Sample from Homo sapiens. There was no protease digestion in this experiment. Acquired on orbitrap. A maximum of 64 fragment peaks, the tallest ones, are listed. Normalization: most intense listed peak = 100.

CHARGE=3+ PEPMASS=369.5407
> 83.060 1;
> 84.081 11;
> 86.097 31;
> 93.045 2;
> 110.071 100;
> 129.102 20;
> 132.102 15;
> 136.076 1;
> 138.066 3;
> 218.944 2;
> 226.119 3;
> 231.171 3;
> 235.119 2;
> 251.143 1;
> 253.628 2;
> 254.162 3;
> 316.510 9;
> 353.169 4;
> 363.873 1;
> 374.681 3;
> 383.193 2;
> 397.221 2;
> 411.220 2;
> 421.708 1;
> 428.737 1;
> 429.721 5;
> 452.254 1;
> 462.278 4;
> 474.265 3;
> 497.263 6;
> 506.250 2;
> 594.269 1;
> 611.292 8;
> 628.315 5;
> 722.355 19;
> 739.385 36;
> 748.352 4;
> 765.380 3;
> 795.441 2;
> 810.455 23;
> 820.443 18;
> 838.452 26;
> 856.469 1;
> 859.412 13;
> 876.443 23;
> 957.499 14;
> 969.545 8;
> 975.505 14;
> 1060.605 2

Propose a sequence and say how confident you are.
#1 HPRDQNKVL: 99%

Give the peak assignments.
- 84.081: imm. K-17
- 86.097: imm. L/I
- 110.071: imm. H
- 132.102: y1
- 231.171: y2
- 235.119: b2
- 253.628: b4^2
- 254.162: int. PR
- 374.681: b6^2
- 429.721: b7-18^2
- 506.250: b4
- 611.292: int. PRDQN
- 739.385: int. PRDQNK
- 748.352: b6
- 859.412: b7-17
- 876.443: b7
- 957.499: b8-18
- 969.545: y8
- 975.505: b8

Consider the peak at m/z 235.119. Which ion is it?
m/z 235.119 is assigned as b2, that is, the first 2 residues (HP), charge 1+.

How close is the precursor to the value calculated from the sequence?
Theory gives m/z 369.5404; the error is then +0.9 ppm.